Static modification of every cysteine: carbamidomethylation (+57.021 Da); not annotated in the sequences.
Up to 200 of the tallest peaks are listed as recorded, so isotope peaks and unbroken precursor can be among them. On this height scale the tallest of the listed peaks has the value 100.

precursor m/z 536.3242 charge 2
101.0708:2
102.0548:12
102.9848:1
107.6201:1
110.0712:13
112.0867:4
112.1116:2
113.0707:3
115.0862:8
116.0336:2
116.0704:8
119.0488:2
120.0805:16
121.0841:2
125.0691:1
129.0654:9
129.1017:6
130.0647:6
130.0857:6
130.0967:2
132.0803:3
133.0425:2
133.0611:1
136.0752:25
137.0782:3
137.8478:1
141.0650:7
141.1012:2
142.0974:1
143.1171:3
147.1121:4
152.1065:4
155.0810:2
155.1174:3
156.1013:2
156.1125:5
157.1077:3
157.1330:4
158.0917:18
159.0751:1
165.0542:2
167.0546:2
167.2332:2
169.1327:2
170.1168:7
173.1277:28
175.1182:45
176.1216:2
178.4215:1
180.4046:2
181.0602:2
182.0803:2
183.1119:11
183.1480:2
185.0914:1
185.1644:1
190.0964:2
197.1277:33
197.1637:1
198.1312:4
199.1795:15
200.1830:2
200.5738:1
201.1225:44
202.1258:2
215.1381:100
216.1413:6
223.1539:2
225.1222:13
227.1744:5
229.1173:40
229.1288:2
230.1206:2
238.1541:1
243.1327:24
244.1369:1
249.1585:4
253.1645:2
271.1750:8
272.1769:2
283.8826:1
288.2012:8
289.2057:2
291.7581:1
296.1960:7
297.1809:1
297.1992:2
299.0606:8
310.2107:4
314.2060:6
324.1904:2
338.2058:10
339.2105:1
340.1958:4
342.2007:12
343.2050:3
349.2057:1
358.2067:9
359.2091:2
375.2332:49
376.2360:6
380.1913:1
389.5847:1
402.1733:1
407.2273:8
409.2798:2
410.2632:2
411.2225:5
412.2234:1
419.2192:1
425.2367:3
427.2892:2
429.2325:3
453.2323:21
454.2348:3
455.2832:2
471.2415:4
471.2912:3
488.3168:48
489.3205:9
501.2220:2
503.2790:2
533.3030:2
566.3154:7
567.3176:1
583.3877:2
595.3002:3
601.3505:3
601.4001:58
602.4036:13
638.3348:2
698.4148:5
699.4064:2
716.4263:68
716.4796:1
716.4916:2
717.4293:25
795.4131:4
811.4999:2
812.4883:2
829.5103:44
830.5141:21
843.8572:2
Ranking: {"ELLDLISLR": "almost certain"}
Mods: none | Monoisotopic mass: 1070.6336 Da | Bonds covered: 7 of 8 | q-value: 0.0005 | Stretches of unproven order: E1-L2
Ion assignments: a1 (102.05), imm R-17 (112.09), y1-18 (157.11), y1-17 (158.09), internal IS-28 (173.13), y1 (175.12), y1 iso1 (176.12), internal IS-18 (183.11), internal LL-28 (199.18), internal LL-28 iso1 (200.18), internal IS (201.12), internal IS iso1 (202.13), a2 (215.14), a2 iso1 (216.14), b2-18 (225.12), internal LL (227.17), internal LD (229.12), internal LD iso1 (230.12), b2 (243.13), b2 iso1 (244.14), y2-17 (271.18), y2-17 iso1 (272.18), y2 (288.20), y2 iso1 (289.21), internal LIS-18 (296.20), internal LIS-18 iso1 (297.20), internal LIS (314.21), b3-18 (338.21), b3-18 iso1 (339.21), internal LLD (342.20), internal LLD iso1 (343.21), y3-17 (358.21), y3-17 iso1 (359.21), y3 (375.23), y3 iso1 (376.24), internal LISL (427.29), internal DLIS (429.23), b4-18 (453.23), b4-18 iso1 (454.23), internal LLDL (455.28), b4 (471.24), y4-17 (471.29), y4 (488.32), y4 iso1 (489.32), b5-18 (566.32), b5-18 iso1 (567.32), y5-18 (583.39), y5 (601.40), y5 iso1 (602.40), y6-18 (698.41), y6-17 (699.41), y6 (716.43), y6 iso1 (717.43), y7-18 (811.50), y7-17 (812.49), y7 (829.51), y7 iso1 (830.51)

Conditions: Taxonomy: Brugia malayi. Sample conditions: material: microfilariae; time: microfilariae; treatment: PNGase F deglycosylation in 18O water; extract: total tryptic peptides (no enrichment). Digestion was done with trypsin. The mass spectrometer used was Q Exactive, with HCD as the fragmentation method.